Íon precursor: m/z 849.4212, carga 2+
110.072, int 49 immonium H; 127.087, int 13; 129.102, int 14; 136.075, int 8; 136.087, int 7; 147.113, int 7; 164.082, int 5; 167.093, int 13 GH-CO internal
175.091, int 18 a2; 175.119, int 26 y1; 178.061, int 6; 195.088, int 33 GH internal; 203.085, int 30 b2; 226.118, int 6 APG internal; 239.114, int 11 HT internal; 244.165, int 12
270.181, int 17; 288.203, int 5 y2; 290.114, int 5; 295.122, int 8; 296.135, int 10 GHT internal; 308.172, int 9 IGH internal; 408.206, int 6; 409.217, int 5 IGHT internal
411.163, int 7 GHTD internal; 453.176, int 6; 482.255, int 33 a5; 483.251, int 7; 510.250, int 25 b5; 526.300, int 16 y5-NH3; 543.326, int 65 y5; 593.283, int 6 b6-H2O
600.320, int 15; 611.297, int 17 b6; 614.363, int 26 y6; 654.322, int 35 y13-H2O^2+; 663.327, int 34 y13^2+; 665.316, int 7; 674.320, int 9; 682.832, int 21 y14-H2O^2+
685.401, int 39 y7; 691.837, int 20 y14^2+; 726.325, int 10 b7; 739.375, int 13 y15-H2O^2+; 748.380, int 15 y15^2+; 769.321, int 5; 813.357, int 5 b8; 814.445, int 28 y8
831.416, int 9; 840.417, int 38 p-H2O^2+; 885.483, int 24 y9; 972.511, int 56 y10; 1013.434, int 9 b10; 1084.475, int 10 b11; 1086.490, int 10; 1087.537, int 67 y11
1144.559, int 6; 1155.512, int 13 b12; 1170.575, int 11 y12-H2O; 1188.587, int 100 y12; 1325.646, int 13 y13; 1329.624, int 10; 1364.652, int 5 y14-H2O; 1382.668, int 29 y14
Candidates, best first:
#1 AMIGHTDSAEAAPGTIR (99%)
Modified residues: none
Chemical formula: C70H116N22O25S
Calculated monoisotopic mass: 1696.8203 Da
Precursor mass error: +4.5 ppm
Intensity explained: 84%
Bond coverage: 13 of 16
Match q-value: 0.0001
Protein: Nucleoside diphosphate kinase, mitochondrial (NME4, O00746)
Residues: 122-138
Observed mass: 1696.828 Da
Order not fixed by the main ion series: A1-M2, P13-T15

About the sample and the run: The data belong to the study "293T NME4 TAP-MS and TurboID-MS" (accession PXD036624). Taxon: Homo sapiens. Recorded for this sample: strain: HEK293T; material: cells; treatment: bait: NME4. The protease used was trypsin. The fragmentation method was HCD, and the measurements were made on Q Exactive HF.